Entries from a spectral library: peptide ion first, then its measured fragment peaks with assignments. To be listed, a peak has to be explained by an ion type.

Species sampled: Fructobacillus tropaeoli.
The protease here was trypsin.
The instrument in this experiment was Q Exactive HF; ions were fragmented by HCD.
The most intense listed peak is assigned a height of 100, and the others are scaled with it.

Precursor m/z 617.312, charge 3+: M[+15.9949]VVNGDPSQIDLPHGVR
70.066 39 immonium P
72.081 58 immonium V
84.045 11 immonium Q-NH3
86.097 100 immonium L/I
87.056 5 immonium N
88.040 3 immonium D
101.071 15 immonium Q
110.071 6 immonium H
167.081 3 internal PS-H2O
172.072 8 internal NG
175.119 13 y1
183.113 4 b2-CH4SO
185.092 5 internal PS
214.119 5 internal VN
216.098 6 internal SQ
219.116 64 a2
247.111 28 b2
282.182 6 b3-CH4SO
287.098 6 internal NGD
295.140 7 internal PSQ-H2O
313.150 9 internal PSQ
331.208 8 y3
346.179 17 b3
386.165 5 internal VNGD
468.269 5 y4
541.259 4 internal PSQID
565.320 29 y5
609.830 4 y11++
632.270 4 b6
678.403 9 y6
793.433 5 y7
ID confidence: 99%

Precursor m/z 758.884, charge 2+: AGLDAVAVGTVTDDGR
72.081 22 immonium V
74.061 5 immonium T
86.097 100 immonium L/I
101.071 4 a2
143.118 5 internal GL-CO
171.113 8 internal GL
175.120 6 y1
183.113 5 internal TV-H2O
187.071 4 internal DA
201.123 5 internal TV
229.118 8 internal LD
232.140 23 y2
242.149 10 b3
286.139 13 internal GLD
300.155 5 internal LDA
339.166 4 b4-H2O
347.167 11 y3
357.176 23 b4
400.220 10 a5
410.203 4 b5-H2O
428.211 18 b5
499.283 4 a6
509.271 3 b6-H2O
527.282 5 b6
563.242 6 y5
598.324 7 b7
820.381 10 y8
ID confidence: 99%

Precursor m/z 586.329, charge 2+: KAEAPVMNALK
70.066 4 immonium P
72.081 5 immonium V
84.081 100 immonium K-NH3
86.097 40 immonium L/I
87.056 4 immonium N
101.108 9 a1
102.055 2 immonium E
104.053 4 immonium M
129.102 63 y1-H2O
130.087 9 y1-NH3
147.113 15 y1
182.129 5 b2-H2O
183.112 6 b2-NH3
200.139 7 b2
260.197 8 y2
311.172 3 b3-H2O
312.153 2 b3-NH3
317.125 2 internal MNA
329.183 2 b3
331.232 3 y3
372.223 2 a4
382.205 2 b4-H2O
400.219 7 b4
442.212 3 internal PVMN
445.274 5 y4
513.246 4 internal PVMNA
576.318 5 y5
596.336 3 b6
772.441 8 y7
ID confidence: 99%